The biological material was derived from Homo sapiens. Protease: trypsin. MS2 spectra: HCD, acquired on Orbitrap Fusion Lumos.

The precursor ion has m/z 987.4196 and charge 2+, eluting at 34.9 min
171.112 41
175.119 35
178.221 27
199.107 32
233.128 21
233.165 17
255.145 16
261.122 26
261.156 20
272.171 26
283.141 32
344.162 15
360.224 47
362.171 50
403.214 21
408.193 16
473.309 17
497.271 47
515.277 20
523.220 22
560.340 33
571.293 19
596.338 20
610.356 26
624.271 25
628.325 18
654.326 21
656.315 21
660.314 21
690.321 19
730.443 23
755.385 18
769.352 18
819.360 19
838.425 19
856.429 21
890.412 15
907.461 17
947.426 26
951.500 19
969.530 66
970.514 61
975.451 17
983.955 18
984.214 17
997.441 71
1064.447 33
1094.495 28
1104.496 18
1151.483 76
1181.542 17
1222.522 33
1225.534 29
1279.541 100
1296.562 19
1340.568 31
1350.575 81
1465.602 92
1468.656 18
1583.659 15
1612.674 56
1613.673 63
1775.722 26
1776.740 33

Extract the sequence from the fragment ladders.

For the precursor at m/z 987.4196 in charge state 2+, the neutral mass is 1972.825 Da.

y ladder as read from the C-terminus, with water plus a proton (19.018) as the base:
y1 175.119: +156.101 = R
y2 272.171: +97.052 = P
y3 403.214: +131.043 = M
y5 660.314: +257.100 = possibly A + W, or C(+57.02) + P, or E + Q
y7 890.412: +230.098 = possibly E + T, or M + V
y(n) 1064.447: +174.035 = a gap, left open
y(n) 1151.483: +87.036 = S
y(n) 1222.522: +71.039 = A
y(n) 1279.541: +57.019 = G
y(n) 1350.575: +71.034 = A
y(n) 1465.602: +115.027 = D
y(n) 1612.674: +147.072 = F
y(n) 1775.722: +163.048 = Y
MH+ minus the last y ion: 198.11 = possibly P + T

b ladder (N-terminus first), start = proton (1.007):
b2 199.107: +198.100 = possibly P + T
b3 362.171: +163.064 = Y
b5 624.271: +262.100 = possibly D + F, or M + M

Together the steps give [198.100 Da]YFDAGAS[174.035 Da][230.098 Da][257.100 Da]MPR, with each open stretch written as its mass.

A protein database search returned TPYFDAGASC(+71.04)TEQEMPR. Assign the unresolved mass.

TP accounts for the 198.100 gap (calc. 198.100).
C(+71.04) accounts for the 174.035 gap (calc. 174.046).
TE accounts for the 230.098 gap (calc. 230.090).
QE accounts for the 257.100 gap (calc. 257.101).
The whole peptide comes to 1972.830 Da, against 1972.825 measured.

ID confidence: fairly high, 90%
Interpreted peaks:
- 1279.541: y11
- 1465.602: y13
- 1350.575: y12
- 1151.483: y9
- 1613.673: y14+i
- 1612.674: y14
- 362.171: b3
- 171.112: a2
- 175.119: y1
- 1776.740: y15+i
- 1064.447: y8
- 1222.522: y10
- 199.107: b2
- 1775.722: y15
- 272.171: y2
- 261.122: internal PY
- 624.271: b5
- 523.220: internal PYFD
- 403.214: y3
- 233.128: internal PY-28
- 660.314: y5
- 255.145: y2-17
- 408.193: internal PYF
- 344.162: b3-18
- 890.412: y7